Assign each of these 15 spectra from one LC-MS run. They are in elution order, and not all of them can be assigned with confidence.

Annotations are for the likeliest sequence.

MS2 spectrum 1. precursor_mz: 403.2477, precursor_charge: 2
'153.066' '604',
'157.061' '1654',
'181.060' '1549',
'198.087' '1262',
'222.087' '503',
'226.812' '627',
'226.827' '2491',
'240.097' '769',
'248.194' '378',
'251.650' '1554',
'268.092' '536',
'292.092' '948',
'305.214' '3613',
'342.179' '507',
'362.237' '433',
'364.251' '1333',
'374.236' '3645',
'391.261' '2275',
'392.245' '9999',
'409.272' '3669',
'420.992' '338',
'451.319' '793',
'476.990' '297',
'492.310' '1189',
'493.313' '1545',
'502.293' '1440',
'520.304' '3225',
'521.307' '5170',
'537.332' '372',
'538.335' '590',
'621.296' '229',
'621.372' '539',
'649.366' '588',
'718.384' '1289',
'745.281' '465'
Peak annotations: none made
Ranking: unidentified

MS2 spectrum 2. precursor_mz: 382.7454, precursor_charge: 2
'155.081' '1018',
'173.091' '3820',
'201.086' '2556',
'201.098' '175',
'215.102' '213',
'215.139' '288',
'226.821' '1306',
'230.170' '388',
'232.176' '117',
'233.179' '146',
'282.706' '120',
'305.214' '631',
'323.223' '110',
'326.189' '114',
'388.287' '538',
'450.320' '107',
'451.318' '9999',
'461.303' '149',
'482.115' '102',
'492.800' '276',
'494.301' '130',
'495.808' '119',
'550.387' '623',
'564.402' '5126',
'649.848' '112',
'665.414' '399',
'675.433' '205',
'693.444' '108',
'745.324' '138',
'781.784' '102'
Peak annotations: none made
Ranking: none found

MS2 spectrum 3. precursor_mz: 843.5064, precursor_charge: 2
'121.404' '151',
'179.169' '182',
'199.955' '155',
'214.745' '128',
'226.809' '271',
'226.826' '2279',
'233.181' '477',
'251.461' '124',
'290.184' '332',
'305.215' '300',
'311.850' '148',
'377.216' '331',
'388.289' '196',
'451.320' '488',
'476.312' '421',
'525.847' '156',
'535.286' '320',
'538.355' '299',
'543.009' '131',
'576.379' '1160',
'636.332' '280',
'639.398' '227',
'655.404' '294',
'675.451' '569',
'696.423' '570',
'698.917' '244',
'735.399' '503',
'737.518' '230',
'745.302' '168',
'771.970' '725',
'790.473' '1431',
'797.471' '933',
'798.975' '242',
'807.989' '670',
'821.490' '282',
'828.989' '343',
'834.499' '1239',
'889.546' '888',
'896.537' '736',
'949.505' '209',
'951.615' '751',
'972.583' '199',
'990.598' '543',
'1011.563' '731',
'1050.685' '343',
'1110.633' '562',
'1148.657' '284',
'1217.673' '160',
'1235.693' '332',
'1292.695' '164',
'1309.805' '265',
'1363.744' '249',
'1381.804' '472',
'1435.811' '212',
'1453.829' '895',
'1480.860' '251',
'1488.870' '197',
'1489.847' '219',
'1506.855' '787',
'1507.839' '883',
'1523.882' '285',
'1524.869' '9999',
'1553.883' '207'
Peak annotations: 305.215 [cleaved tag] | 451.320 [y1] | 538.355 [y2] | 696.423 [y4] | 834.499 [b5] | 972.583 [b6-H2O] | 990.598 [b6] | 1148.657 [b8] | 1217.673 [b9-H2O] | 1235.693 [b9]
Ranking:
- [+304.2071]-LSESLRSASK[+304.2071] - 0.55
- none of these - 0.45

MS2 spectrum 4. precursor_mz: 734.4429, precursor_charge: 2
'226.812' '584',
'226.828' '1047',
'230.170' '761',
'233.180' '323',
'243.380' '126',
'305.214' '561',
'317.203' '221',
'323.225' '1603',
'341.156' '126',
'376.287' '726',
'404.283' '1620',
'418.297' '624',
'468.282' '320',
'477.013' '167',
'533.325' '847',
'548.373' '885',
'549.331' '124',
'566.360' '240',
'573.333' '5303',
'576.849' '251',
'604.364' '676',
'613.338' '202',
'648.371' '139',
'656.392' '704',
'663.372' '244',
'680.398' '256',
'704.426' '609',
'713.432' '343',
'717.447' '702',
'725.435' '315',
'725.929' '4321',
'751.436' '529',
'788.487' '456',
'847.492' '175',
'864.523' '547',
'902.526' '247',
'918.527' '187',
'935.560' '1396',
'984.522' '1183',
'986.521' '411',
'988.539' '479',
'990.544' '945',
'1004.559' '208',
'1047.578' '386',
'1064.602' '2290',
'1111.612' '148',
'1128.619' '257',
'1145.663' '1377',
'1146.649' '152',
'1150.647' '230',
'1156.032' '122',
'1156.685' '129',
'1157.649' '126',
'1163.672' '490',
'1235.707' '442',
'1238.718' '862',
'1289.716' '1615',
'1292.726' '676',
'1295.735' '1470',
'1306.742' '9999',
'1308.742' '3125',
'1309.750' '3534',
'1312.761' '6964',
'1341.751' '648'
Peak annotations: 305.214 [cleaved tag] | 418.297 [b1] | 468.282 [y5 2+] | 533.325 [b2] | 604.364 [b3] | 717.447 [b4] | 725.435 [precursor-H2O 2+] | 725.929 [precursor-NH3 2+] | 751.436 [y3] | 847.492 [y4-NH3] | 864.523 [y4] | 918.527 [y5-NH3] | 935.560 [y5]
Ranking:
- [+304.2071]-LDALNWK[+304.2071] - 0.35
- none of these - 0.65

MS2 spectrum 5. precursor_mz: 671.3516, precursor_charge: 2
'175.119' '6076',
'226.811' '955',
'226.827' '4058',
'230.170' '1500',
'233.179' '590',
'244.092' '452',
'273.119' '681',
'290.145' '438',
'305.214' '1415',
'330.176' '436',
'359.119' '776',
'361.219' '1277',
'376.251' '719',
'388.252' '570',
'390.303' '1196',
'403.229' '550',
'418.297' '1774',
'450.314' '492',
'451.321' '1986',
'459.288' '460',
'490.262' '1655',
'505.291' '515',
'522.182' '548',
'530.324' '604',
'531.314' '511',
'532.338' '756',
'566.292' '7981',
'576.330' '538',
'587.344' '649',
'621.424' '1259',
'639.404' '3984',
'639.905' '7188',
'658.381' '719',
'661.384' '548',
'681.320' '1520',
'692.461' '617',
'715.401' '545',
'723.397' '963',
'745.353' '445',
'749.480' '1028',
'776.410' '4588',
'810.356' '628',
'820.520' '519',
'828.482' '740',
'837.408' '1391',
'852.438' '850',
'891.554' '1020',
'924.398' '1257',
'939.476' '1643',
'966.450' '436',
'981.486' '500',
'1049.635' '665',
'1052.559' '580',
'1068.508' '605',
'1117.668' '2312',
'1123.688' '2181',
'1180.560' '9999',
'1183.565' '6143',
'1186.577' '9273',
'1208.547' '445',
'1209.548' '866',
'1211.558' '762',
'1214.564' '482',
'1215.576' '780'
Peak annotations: 175.119 [y1] | 273.119 [y2-NH3] | 290.145 [y2] | 305.214 [cleaved tag] | 359.119 [int NED] | 390.303 [a1] | 403.229 [y3] | 418.297 [b1] | 522.182 [int NEDY] | 532.338 [b2] | 566.292 [y4] | 661.384 [b3] | 681.320 [y5] | 776.410 [b4] | 810.356 [y6] | 924.398 [y7] | 939.476 [b5] | 1052.559 [b6]
Ranking:
- [+304.2071]-INEDYIDR - 0.95
Likely interfering peptide: [+304.2071]-AEAFEESVR, charge 2, m/z 671.35; its peaks: 361.219 [y3] | 490.262 [y4] | 505.291 [b2] | 576.330 [b3] | 723.397 [b4] | 837.408 [y7] | 852.438 [b5] | 966.450 [y8] | 981.486 [b6] | 1068.508 [b7]

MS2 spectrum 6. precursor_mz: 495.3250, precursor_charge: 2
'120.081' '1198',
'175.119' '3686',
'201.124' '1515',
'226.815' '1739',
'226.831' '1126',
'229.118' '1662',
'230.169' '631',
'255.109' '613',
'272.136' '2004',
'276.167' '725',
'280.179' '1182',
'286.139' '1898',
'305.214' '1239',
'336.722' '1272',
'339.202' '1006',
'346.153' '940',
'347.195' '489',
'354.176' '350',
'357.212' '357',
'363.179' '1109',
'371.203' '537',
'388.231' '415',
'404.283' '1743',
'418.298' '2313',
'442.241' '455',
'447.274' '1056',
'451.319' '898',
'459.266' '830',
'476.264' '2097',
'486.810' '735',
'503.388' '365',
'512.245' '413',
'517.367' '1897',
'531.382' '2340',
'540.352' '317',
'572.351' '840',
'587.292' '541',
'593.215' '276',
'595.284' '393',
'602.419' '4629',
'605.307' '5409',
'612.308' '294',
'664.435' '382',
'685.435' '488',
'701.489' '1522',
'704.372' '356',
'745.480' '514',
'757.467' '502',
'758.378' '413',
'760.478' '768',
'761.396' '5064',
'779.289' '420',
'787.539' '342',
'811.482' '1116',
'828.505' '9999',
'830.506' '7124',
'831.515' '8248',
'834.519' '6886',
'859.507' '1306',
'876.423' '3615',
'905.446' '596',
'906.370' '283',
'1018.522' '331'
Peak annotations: 175.119 [y1] | 305.214 [cleaved tag] | 371.203 [y4-NH3] | 388.231 [y4] | 418.298 [b1] | 442.241 [y5-NH3] | 459.266 [y5] | 486.810 [precursor-NH3 2+] | 503.388 [a2] | 531.382 [b2] | 572.351 [y6] | 602.419 [b3]
Ranking:
- [+304.2071]-LLAGVGR - 0.25
- [+304.2071]-LIAGVGR - 0.10
- none of these - 0.65

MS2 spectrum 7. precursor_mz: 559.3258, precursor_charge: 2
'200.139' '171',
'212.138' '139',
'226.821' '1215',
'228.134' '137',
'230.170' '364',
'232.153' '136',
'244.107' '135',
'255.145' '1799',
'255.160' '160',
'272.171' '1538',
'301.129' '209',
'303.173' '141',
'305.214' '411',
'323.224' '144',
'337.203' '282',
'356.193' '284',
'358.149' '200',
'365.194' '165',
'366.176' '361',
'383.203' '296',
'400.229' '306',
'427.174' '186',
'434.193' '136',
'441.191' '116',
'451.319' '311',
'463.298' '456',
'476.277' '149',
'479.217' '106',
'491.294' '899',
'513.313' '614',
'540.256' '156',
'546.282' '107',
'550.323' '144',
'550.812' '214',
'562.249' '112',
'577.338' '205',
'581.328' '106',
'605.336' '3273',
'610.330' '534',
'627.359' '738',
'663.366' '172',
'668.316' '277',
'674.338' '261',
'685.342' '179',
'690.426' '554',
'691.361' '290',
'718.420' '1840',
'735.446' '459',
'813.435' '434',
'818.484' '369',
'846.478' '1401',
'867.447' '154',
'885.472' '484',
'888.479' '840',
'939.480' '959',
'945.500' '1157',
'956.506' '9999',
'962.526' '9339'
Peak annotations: none made
Ranking: not identified

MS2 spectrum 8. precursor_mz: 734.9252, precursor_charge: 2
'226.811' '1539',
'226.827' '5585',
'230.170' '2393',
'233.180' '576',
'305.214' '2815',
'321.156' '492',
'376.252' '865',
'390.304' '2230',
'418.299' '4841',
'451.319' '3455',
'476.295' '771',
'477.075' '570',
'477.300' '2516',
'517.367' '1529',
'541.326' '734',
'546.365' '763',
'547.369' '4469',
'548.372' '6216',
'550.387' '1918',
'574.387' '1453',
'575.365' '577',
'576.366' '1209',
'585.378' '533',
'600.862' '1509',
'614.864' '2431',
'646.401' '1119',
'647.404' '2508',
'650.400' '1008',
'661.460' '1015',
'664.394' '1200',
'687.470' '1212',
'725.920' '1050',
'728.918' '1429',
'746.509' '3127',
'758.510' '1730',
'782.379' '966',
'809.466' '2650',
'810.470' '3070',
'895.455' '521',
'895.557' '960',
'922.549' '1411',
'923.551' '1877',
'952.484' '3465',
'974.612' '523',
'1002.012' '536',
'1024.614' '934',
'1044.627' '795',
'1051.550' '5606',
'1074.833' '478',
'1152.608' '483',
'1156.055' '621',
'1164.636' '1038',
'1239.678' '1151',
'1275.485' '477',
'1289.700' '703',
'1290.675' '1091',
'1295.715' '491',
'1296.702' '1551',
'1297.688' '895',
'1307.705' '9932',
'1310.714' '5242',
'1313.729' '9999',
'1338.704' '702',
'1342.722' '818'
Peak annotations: 305.214 [cleaved tag] | 321.156 [y2-NH3] | 390.304 [a1] | 418.299 [b1] | 517.367 [b2] | 574.387 [b3] | 687.470 [b4] | 725.920 [precursor-H2O 2+] | 758.510 [b5] | 782.379 [y7] | 895.455 [y8] | 952.484 [y9] | 1051.550 [y10]
Ranking:
- [+304.2071]-IVGLASTQGYR - 0.85
- none of these - 0.15

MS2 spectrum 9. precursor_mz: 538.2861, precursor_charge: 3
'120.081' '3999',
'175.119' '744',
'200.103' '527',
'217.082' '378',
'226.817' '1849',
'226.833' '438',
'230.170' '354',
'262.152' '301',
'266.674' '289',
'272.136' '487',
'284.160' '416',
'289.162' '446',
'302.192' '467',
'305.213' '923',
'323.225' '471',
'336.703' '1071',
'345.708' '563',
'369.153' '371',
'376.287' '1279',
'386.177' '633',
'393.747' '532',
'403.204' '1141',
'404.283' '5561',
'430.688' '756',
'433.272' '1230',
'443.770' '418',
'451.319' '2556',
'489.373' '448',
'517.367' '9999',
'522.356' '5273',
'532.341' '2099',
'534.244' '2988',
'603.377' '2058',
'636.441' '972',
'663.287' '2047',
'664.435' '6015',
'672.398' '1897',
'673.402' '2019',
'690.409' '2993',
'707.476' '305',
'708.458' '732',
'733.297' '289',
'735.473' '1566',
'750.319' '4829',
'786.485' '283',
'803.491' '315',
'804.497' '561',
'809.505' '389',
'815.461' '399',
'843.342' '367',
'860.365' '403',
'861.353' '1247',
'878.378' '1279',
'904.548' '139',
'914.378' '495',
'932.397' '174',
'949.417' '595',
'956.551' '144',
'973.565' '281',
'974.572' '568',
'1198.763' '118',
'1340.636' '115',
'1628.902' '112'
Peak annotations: 120.081 [F immonium] | 175.119 [y1] | 200.103 [int AQ] | 217.082 [int SE] | 272.136 [y2-NH3] | 289.162 [y2] | 305.213 [cleaved tag] | 376.287 [a1] | 386.177 [y3-NH3] | 403.204 [y3] | 404.283 [b1] | 430.688 [y7-H2O 2+] | 489.373 [a2] | 517.367 [b2] | 534.244 [y4] | 636.441 [a3] | 663.287 [y5] | 664.435 [b3] | 707.476 [a4] | 733.297 [y6-NH3] | 735.473 [b4] | 750.319 [y6] | 860.365 [y7-H2O] | 861.353 [y7-NH3] | 878.378 [y7] | 932.397 [y8-NH3] | 949.417 [y8]
Ranking:
- [+304.2071]-VLFAQSEMNNR - 0.99
Likely interfering peptide: [+304.2071]-GAVASLTSVAK[+304.2071], charge 3, m/z 538.00; its peaks: 433.272 [b2] | 451.319 [y1] | 522.356 [y2] | 532.341 [b3] | 603.377 [b4] | 690.409 [b5] | 708.458 [y4] | 803.491 [b6] | 809.505 [y5] | 904.548 [b7]

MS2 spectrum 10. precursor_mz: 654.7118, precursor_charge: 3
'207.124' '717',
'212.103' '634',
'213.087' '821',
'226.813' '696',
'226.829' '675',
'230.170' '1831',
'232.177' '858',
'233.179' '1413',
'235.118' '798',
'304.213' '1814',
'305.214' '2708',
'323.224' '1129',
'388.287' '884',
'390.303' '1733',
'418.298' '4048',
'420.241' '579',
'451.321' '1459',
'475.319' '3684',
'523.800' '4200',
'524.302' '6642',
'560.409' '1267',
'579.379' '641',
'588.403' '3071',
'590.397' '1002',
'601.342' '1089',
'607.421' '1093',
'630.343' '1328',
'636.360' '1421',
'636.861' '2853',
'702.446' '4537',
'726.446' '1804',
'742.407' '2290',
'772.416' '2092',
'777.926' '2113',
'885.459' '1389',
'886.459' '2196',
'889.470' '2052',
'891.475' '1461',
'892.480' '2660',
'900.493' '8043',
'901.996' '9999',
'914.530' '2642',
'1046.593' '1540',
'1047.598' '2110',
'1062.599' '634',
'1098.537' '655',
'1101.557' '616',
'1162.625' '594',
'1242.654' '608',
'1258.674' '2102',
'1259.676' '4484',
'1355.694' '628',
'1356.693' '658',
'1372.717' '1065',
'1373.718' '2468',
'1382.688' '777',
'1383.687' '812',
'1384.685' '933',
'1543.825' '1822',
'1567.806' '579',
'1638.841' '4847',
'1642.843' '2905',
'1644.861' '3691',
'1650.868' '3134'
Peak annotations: none made
Ranking: unknown
Seems to contain ions of: [+304.2071]-LGINPDFYEK[+304.2071]R, charge 3, m/z 654.04; its peaks: 475.319 [b2] | 588.403 [b3] | 607.421 [y2] | 702.446 [b4] | 914.530 [b6] | 1046.593 [y5] | 1258.674 [y7] | 1372.717 [y8]

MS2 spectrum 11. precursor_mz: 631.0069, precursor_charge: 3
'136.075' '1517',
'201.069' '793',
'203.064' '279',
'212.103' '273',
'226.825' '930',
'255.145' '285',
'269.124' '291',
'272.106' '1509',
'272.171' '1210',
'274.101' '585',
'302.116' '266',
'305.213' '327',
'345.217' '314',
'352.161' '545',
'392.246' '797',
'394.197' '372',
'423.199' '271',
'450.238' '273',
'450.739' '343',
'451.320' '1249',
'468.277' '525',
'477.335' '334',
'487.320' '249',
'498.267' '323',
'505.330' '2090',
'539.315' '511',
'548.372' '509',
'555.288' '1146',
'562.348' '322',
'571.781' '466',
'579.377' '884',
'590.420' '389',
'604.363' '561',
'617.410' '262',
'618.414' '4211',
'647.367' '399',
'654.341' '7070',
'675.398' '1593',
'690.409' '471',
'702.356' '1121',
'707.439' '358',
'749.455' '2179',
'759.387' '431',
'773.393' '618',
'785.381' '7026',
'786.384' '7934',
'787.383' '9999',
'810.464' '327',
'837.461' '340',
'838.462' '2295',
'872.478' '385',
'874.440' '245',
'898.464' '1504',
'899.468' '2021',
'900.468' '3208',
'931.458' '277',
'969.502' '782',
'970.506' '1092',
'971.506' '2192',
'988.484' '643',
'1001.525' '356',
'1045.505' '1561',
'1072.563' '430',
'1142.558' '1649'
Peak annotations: none made
Ranking: unknown
Seems to contain ions of: [+304.2071]-ALDAYYALQQK[+304.2071], charge 3, m/z 631.36; its peaks: 451.320 [y1] | 579.377 [y2] | 604.363 [b3] | 675.398 [b4] | 707.439 [y3] | 838.462 [b5] | 1001.525 [b6] | 1072.563 [b7]

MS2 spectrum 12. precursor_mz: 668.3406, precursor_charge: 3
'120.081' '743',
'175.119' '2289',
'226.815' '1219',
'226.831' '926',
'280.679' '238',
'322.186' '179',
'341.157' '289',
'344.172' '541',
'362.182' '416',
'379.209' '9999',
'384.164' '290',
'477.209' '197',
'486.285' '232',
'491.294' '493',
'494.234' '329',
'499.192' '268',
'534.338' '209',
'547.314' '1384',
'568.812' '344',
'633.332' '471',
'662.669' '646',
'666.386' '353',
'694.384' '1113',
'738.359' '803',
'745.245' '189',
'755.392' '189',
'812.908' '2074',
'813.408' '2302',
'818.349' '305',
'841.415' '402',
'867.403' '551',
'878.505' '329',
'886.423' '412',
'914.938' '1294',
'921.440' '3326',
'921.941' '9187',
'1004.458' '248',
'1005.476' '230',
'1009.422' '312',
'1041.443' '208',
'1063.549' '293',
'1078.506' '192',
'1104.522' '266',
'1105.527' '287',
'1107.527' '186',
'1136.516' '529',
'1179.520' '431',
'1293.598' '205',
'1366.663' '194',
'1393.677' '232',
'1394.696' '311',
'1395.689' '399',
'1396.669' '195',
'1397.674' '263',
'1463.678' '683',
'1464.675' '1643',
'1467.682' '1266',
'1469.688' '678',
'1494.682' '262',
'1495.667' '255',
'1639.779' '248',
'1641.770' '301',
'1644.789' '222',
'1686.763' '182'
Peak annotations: none made
Ranking: no confident match

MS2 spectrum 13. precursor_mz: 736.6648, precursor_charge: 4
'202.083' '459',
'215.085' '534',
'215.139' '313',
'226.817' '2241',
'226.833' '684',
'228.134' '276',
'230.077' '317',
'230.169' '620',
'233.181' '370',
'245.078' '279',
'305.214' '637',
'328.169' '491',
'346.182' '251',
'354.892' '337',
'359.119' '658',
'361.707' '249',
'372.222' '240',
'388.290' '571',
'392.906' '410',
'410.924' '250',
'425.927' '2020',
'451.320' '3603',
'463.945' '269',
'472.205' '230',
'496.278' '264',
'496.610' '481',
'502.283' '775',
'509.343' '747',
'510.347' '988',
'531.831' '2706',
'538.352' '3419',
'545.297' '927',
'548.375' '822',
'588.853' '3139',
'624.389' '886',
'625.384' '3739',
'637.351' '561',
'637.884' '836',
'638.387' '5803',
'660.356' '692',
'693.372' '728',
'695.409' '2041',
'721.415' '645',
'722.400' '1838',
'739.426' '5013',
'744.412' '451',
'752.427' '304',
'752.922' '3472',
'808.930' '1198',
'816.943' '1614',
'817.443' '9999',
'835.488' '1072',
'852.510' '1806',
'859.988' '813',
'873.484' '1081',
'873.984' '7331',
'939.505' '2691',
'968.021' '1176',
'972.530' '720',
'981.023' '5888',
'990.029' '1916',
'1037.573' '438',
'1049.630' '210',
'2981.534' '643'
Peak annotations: 202.083 [int NS] | 215.139 [int TL] | 228.134 [int LN] | 230.077 [int ND] | 245.078 [int DE] | 305.214 [cleaved tag] | 328.169 [int LMT-H2O] | 346.182 [int LMT] | 359.119 [int NDE] | 361.707 [y4-NH3 2+] | 451.320 [y1] | 472.205 [int NDEL] | 531.831 [b4 2+] | 538.352 [y2] | 588.853 [b5 2+] | 625.384 [y3] | 638.387 [b6 2+] | 695.409 [b7 2+] | 721.415 [y4-H2O] | 722.400 [y4-NH3] | 739.426 [y4] | 744.412 [b8-NH3 2+] | 752.922 [b8 2+] | 808.930 [b9-NH3 2+] | 817.443 [b9 2+] | 835.488 [y5-NH3] | 852.510 [y5] | 873.984 [b10 2+] | 939.505 [b11 2+] | 981.023 [b12-H2O 2+] | 990.029 [b12 2+] | 1037.573 [b13-H2O 2+]
Ranking:
- [+304.2071]-PNNK[+304.2071]NVNDELMTLLNSSK[+304.2071] - 0.99

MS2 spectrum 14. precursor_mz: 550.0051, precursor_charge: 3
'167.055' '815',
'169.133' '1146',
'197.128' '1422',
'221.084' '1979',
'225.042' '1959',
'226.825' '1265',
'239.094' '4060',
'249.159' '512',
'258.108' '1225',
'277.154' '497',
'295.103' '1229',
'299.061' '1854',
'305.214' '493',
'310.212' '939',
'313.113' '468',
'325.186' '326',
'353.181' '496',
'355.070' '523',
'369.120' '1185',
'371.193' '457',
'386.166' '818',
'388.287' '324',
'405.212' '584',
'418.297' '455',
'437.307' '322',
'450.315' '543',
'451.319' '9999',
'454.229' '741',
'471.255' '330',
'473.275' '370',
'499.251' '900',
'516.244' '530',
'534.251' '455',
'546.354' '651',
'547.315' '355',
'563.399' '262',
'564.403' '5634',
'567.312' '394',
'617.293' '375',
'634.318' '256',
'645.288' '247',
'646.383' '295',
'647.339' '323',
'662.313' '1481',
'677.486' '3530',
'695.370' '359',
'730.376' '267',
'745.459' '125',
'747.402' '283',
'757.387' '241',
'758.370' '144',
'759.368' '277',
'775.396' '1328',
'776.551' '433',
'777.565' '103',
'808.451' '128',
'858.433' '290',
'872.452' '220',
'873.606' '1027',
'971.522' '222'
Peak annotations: none made
Ranking: no peptide assigned

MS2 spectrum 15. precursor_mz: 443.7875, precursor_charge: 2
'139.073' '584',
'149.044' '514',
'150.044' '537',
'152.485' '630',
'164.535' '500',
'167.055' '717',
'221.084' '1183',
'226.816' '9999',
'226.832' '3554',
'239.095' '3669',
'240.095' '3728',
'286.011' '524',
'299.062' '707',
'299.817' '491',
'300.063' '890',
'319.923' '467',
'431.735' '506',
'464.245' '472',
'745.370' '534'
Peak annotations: none made
Ranking: no peptide assigned

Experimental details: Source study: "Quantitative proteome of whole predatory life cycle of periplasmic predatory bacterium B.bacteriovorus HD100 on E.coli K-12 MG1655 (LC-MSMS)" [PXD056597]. Origin (species): Bdellovibrio bacteriovorus HD100. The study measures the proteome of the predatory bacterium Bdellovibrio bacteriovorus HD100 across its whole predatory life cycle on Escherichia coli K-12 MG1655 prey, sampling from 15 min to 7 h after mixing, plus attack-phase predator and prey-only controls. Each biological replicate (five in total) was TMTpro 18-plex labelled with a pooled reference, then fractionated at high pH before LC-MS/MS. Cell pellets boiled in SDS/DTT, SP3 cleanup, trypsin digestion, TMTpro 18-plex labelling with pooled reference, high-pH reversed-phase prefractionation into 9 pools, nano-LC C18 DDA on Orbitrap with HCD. Recorded for this sample: strain: HD100 and K-12 MG1655; material: cell pellet; genotype: wild type; medium: Ca/HEPES buffer. The enzyme used for digestion was trypsin. Mass spectrometer used: Orbitrap Fusion Lumos.